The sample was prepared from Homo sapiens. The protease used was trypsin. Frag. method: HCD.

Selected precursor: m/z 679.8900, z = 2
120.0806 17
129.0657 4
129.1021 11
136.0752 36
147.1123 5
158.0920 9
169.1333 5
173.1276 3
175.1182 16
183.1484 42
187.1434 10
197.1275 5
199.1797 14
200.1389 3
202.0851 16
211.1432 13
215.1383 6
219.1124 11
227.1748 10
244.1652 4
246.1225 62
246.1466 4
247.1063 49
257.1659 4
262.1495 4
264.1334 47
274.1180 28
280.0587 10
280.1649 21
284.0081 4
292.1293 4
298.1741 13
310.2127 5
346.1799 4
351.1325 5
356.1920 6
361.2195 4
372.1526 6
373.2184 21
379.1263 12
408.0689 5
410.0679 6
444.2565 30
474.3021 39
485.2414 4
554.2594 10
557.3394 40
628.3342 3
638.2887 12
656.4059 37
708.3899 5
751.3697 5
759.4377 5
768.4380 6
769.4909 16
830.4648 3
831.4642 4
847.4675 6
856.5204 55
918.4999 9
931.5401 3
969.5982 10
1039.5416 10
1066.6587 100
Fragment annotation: 175.12 is y1 +R, 373.22 is y3 +PT, 444.26 is y4 +A, 557.34 is y5 +L, 656.41 is y6 +V, 769.49 is y7 +L, 856.52 is y8 +S, 969.60 is y9 +I, 1066.66 is y10 +P, 292.13 is b2 +QY, 158.09 is y1-NH3, 356.19 is y3-NH3, 274.12 is b2-H2O, 372.15 is b3-NH3, 485.24 is b4-NH3, 264.13 is a2, 183.15 is int(PI-CO), 211.14 is int(PI), 280.16 is int(PIS-H2O), 298.17 is int(PIS), 136.08 is immonium Y
Peptide call: QYPISLVLAPTR as its M+1 isotope
Conf.: strong
PTMs: none | Theoretical neutral mass: 1356.7765 Da | Matched intensity: 57% | Observed mass: 1357.765 Da (M+1 peak) | Residues the ladder does not order: Q1-Y2, P10-T11